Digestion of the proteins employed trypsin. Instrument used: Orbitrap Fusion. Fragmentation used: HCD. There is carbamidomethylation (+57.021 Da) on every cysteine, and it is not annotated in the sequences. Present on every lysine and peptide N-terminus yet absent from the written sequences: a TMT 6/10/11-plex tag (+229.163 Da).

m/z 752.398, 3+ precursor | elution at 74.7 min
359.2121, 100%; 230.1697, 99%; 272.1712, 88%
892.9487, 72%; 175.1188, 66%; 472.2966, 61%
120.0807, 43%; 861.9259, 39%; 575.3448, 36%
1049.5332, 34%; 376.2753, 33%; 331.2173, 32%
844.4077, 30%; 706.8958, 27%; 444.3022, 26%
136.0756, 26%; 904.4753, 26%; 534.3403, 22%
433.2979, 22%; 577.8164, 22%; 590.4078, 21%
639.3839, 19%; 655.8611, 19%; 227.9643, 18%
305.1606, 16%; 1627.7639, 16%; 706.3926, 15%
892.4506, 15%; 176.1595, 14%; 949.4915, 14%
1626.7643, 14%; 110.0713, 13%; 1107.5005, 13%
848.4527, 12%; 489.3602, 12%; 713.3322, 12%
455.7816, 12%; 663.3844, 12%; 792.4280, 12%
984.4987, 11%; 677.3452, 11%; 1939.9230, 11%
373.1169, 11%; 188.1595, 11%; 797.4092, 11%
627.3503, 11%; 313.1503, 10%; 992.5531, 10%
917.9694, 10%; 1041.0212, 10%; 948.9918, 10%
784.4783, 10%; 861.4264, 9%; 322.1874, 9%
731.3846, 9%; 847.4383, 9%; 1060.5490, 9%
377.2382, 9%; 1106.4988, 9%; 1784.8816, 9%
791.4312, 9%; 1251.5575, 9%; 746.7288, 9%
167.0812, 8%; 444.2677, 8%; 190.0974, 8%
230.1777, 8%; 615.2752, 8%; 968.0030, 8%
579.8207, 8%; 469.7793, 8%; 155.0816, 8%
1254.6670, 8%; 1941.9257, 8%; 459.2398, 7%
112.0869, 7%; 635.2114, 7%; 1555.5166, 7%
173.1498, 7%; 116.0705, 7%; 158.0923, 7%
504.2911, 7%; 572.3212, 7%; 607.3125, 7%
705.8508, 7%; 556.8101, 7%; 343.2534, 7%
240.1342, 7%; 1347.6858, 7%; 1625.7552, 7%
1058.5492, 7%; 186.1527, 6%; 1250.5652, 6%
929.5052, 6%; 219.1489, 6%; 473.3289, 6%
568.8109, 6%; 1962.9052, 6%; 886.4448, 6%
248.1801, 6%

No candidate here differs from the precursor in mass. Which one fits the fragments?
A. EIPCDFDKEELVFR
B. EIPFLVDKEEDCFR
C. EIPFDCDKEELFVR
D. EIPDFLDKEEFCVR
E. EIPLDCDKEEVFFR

The answer is EIPCDFDKEELVFR, option A.

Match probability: 99%
Identified fragments: 112.0869 [Imm-R-NH3], 120.0807 [Imm-F], 158.0923 [y1-NH3], 175.1188 [y1], 230.1697 [cleaved tag], 305.1606 [y2-NH3], 322.1874 [y2], 331.2173 [a1], 359.2121 [b1], 373.1169 [internal PCD], 444.3022 [a2], 472.2966 [b2], 534.3403 [y4], 575.3448 [y7++], 635.2114 [internal PCDFD], 663.3844 [y5], 706.3926 [y9++], 746.7288 [p-NH3+++], 792.4280 [y6], 844.4077 [b5], 861.4264 [b10++], 892.4506 [y12++], 917.9694 [b11++], 948.9918 [y13++], 949.4915 [y13++ 13C], 1106.4988 [b7]